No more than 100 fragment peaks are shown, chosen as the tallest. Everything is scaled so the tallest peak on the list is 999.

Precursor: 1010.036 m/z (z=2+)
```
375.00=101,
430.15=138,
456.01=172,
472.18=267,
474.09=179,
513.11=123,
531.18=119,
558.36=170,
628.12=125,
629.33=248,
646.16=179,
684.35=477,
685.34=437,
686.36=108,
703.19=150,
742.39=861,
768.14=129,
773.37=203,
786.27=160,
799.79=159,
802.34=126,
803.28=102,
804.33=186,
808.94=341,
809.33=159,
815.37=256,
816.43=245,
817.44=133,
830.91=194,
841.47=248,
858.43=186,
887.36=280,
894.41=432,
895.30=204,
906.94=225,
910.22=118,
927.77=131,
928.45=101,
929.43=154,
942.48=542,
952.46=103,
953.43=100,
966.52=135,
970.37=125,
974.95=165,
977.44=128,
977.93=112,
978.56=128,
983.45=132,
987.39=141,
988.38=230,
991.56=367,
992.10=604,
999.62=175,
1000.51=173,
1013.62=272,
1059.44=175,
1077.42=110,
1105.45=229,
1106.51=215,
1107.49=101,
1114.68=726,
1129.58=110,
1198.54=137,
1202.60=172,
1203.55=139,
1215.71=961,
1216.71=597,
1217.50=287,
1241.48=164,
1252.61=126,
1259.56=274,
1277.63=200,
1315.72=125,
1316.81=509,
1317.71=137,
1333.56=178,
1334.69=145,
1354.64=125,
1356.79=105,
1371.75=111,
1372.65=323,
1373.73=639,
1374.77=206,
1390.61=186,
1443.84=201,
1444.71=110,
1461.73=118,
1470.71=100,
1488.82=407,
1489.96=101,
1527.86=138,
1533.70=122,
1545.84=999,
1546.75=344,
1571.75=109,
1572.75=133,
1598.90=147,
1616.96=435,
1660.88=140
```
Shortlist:
1. TSDVAGDGTTTATVLAQAIVK: almost certain, 99%
PTMs: none
Formula: C85H147N23O33
Theoretical neutral mass: 2018.0532 Da
Share of listed intensity explained: 56%
Cleavages seen: 16 of 20
Fragment assignments:
y4	430.15
b5	474.09
b6-H2O	513.11
b6	531.18
y5	558.36
y6	629.33
b7	646.16
b8	703.19
y7	742.39
y16(2+)	773.37
b9-H2O	786.27
b9	804.33
y17(2+)	808.94
y8	841.47
y18(2+)	858.43
b10-H2O	887.36
y9	942.48
b11-H2O	988.38
y10	1013.62
b12-H2O	1059.44
b12	1077.42
y11	1114.68
y12	1215.71
y12 isotope	1216.71
b14-H2O	1259.56
b14	1277.63
y13	1316.81
y13 isotope	1317.71
y14-NH3	1356.79
b15-H2O	1372.65
y14	1373.73
y14 isotope	1374.77
b15	1390.61
b16	1461.73
y15	1488.82
y15 isotope	1489.96
y16-H2O	1527.86
y16	1545.84
y16 isotope	1546.75
b17-H2O	1571.75
b17-NH3	1572.75
y17-H2O	1598.90
y17	1616.96
b18	1660.88

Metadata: The material is from Rhizobium cf. leguminosarum. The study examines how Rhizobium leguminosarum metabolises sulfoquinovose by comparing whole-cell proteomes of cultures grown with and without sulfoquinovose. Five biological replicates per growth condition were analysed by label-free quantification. Sample details: material: whole cell lysate; treatment: sulfoquinovose. The protease used was trypsin. Recorded with CID fragmentation (instrument: LTQ Orbitrap Elite). Fragment tolerance: 0.5 m/z.